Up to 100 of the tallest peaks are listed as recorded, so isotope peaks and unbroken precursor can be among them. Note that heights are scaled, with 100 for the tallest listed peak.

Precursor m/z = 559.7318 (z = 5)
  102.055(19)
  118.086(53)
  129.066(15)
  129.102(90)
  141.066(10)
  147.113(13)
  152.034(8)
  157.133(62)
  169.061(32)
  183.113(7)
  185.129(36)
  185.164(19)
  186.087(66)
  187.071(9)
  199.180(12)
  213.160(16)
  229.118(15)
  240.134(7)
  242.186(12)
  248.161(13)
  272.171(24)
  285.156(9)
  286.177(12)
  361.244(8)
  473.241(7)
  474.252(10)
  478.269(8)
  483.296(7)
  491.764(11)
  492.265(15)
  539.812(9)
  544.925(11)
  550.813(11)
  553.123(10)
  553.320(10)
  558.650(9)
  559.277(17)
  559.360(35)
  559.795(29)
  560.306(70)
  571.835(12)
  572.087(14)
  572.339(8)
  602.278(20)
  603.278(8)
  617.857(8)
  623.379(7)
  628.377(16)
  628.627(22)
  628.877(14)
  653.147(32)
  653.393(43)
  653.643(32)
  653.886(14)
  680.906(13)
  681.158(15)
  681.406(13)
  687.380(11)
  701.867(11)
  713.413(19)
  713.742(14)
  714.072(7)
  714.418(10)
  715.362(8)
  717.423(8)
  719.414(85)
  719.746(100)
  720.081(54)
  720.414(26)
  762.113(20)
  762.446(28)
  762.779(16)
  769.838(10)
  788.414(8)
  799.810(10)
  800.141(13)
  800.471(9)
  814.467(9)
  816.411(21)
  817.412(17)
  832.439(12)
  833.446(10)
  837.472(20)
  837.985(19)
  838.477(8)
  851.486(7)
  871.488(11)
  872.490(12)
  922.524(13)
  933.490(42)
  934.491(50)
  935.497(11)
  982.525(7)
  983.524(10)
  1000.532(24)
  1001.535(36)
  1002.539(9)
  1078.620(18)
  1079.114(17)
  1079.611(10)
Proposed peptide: GQVIIKPGTVKPHKNFKAEVYVLTK
Probability correct: 99%
Runners-up: none
Elemental formula: C131H216N34O33
Theoretical neutral mass: 2793.6269 Da
Mass error: -1.5 ppm
Intensity explained: 36%
Bond coverage: 12 of 24
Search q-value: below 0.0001
Protein: Elongation factor Tu (tuf, B2UQY9)
Taxon: Akkermansia muciniphila
Order not shown by the fragments: G1-Q2, P7-K11, P12-K17, E19-V20, Y21-V22
Peak identities: 102.06 Imm-E, 129.10 y1-H2O, 147.11 y1, 169.06 b2-NH3, 186.09 b2, 248.16 y2, 285.16 b3, 361.24 y3, 483.30 internal PGTVK, 623.38 y5, 719.41 y19+++, 719.75 y19+++ M+1, 720.08 y19+++ M+2, 720.41 y19+++ M+3, 762.11 y20+++, 762.45 y20+++ M+1, 762.78 y20+++ M+2, 799.81 y21+++, 800.14 y21+++ M+1, 800.47 y21+++ M+2, 837.47 y14++, 851.49 y7, 922.52 y8, 1078.62 y19++, 1079.11 y19++ M+1, 1079.61 y19++ M+2
Probably co-isolated: ALTIKGETGEV, charge 2, m/z 559.31; its peaks: 118.09 y1, 185.13 b2, 286.18 b3, 814.47 b8, 832.44 y8, 871.49 b9, 933.49 y9, 1000.53 b10

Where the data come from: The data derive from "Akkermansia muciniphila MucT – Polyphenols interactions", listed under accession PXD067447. Species: Akkermansia muciniphila ATCC BAA-835. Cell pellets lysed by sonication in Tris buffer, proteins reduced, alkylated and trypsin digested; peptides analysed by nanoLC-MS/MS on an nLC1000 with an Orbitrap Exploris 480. Digestion was done with trypsin. These are HCD spectra acquired on Orbitrap Exploris 480.